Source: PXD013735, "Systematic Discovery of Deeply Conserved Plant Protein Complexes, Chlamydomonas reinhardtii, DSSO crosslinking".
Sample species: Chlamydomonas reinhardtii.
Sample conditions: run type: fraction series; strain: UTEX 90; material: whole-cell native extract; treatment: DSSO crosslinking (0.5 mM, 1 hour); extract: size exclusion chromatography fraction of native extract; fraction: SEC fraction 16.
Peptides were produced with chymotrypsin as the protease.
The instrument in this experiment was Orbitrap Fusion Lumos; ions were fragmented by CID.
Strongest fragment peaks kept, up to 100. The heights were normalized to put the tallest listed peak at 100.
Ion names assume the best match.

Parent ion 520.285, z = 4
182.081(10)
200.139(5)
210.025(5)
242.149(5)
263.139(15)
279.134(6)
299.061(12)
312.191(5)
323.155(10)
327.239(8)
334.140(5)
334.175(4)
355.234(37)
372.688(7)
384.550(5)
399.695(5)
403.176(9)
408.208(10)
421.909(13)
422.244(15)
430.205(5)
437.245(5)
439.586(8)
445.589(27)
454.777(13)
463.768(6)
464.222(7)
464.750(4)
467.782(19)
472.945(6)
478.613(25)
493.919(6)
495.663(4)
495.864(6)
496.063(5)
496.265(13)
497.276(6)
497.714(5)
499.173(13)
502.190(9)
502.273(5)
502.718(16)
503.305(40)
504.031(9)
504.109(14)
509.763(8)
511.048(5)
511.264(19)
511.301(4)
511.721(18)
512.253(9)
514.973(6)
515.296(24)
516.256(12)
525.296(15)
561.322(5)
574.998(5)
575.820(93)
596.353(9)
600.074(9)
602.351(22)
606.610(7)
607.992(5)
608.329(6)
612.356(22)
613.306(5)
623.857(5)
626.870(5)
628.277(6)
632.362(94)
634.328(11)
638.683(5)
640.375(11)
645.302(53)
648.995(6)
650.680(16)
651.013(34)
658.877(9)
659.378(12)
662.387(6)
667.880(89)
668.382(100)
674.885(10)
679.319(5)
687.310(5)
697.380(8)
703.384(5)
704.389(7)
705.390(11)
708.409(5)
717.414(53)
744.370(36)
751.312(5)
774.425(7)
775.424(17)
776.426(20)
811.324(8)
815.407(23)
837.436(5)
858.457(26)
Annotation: y8^2+ (467.782), y8^3+ (312.191), y9^2+ (525.296), y10^2+ (575.820), y11^2+ (632.362), y11^3+ (421.909), y12^2+ (667.880), y12^3+ (445.589), y13^2+ (717.414), y13^3+ (478.613), y18^3+ (650.680), b4 (403.176), b5 (516.256), b6 (645.302), b6^2+ (323.155), b7 (744.370), b7^2+ (372.688), b8 (815.407), b8^2+ (408.208), b9^2+ (464.750), y12-H2O^2+ (658.877), y13-H2O^2+ (708.409), b6-NH3 (628.277), b8-NH3^2+ (399.695), y11^3+ 13C (422.244), y18^3+ 13C (651.013), y12-H2O^2+ 13C (659.378), y12^2+ 13C (668.382)
Peptide: KGGC[Carbamidomethyl]LEVALTDLRGKSRAF - 0.99
Calculated mass: 2077.1102 Da
Share of listed intensity explained: 53%
Cleavages seen: 9 of 18
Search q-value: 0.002
Stretches of unproven order: G2-C4, L12-F19